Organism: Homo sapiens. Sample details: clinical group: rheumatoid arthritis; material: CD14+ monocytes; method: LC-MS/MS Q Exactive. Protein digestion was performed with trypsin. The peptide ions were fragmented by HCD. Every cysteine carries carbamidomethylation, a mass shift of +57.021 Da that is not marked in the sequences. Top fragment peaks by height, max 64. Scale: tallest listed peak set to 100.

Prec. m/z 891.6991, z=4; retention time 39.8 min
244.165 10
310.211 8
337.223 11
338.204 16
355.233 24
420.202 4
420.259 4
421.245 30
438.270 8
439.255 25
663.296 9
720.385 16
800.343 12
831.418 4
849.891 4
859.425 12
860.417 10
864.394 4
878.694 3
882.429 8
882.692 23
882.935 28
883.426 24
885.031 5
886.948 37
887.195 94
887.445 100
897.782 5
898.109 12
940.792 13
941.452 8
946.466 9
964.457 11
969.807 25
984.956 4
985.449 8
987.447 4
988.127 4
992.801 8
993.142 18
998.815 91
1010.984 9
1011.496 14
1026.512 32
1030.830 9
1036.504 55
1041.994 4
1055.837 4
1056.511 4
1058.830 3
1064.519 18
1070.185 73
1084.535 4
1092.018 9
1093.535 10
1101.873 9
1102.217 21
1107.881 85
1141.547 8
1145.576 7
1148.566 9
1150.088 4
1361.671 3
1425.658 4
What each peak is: 420.202 is y3 +NMR; 663.296 is y5 +NE; 800.343 is y6 +H; 1026.512 is y8 +II; 1141.547 is y9 +D; 946.466 is y15++; 1010.984 is y16++ +E; 897.782 is y22+++; 940.792 is y23+++ +E; 969.807 is y24+++ +S; 998.815 is y25+++ +S; 1036.504 is y26+++ +L; 1070.185 is y27+++ +T; 1107.881 is y28+++ +L; 1145.576 is y29+++ +L; 355.233 is b3 +QLL; 337.223 is b3-H2O; 338.204 is b3-NH3; 438.270 is b4-H2O; 439.255 is b4-NH3; 886.948 is prec-H2O++++; 887.195 is prec-NH3++++; 887.445 is prec-NH3++++ 13C; 898.109 is y22+++ 13C
Proposed sequence: QLLTLSSELSQARDENKRTHNDIIHNENMR as its M+1 isotope
Est. probability: 0.90
Elemental formula: C146H244N50O52S
Matched intensity: 66%
From protein: Ezrin (EZR, P15311)
Protein positions: 530-559
Species: Homo sapiens